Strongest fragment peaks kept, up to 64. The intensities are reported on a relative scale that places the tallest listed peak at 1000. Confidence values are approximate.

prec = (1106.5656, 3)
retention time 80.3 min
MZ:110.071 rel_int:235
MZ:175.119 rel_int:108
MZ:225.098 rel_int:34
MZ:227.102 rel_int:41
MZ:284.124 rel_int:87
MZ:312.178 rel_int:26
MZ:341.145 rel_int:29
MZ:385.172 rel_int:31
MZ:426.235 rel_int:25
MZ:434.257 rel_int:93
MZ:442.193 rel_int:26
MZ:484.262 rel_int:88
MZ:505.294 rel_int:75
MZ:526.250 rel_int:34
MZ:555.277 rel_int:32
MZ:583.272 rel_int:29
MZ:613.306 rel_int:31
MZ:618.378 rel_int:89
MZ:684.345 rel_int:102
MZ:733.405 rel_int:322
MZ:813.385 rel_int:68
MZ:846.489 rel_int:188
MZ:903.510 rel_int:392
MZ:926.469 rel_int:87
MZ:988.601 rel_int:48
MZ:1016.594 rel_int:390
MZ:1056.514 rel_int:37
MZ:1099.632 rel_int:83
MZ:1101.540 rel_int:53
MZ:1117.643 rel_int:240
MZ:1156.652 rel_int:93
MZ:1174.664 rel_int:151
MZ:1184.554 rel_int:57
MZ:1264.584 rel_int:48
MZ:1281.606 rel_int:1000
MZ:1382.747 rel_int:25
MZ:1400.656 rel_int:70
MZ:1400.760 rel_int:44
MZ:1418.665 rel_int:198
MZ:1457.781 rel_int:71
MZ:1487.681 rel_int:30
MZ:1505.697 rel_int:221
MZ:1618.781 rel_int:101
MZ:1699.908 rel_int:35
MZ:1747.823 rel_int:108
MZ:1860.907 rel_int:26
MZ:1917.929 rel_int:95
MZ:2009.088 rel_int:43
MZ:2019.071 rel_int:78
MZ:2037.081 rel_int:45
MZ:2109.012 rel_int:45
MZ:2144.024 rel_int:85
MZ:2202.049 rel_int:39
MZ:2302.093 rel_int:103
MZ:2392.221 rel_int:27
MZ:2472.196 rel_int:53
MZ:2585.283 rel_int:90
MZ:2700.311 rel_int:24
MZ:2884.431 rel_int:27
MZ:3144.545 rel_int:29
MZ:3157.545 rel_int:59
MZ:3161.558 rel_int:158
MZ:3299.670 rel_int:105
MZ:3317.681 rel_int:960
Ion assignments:
imm H	110.071
y1	175.119
internal SH	225.098
internal PE	227.102
internal GPE	284.124
y2	312.178
internal GPEG	341.145
internal TGPE	385.172
b1	434.257
y4	484.262
b2	505.294
internal PEGIE	526.250
y5	613.306
b3	618.378
y6	684.345
b4	733.405
y7	813.385
b5	846.489
b6	903.510
y8	926.469
a7	988.601
b7	1016.594
b8-18	1099.632
b8	1117.643
b9-18	1156.652
b9	1174.664
y10	1184.554
y11-17	1264.584
y11	1281.606
b11-18	1382.747
y12-18	1400.656
b11	1400.760
y12	1418.665
b12	1457.781
y13-18	1487.681
y13	1505.697
y14	1618.781
b14	1699.908
y15	1747.823
y16	1860.907
y17	1917.929
a17	2009.088
b17-18	2019.071
b17	2037.081
y19	2144.024
y21	2302.093
b20	2392.221
y23	2472.196
y24	2585.283
y25	2700.311
y27	2884.431
prec	3317.681
Peptide call: [TMTpro]-EALDLGITGPEGIEISHPEELEAEATHR, 99%
Modified residues: a TMTpro tag on the N-terminus; Monoisotopic mass: 3316.6748 Da; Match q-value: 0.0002; Taxon: Rattus norvegicus; Order taken from the database: P10-E11, A25-T26

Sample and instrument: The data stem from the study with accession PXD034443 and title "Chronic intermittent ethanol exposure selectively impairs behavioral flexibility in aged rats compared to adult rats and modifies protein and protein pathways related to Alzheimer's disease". In terms of species, the sample is from Rattus norvegicus. Recorded for this sample: material: hippocampus; time: young adult (8 weeks old at start); tmt mix: ethanol gavage and water gavage rats; fraction: 12. Protease used: trypsin. MS used: Q Exactive HF.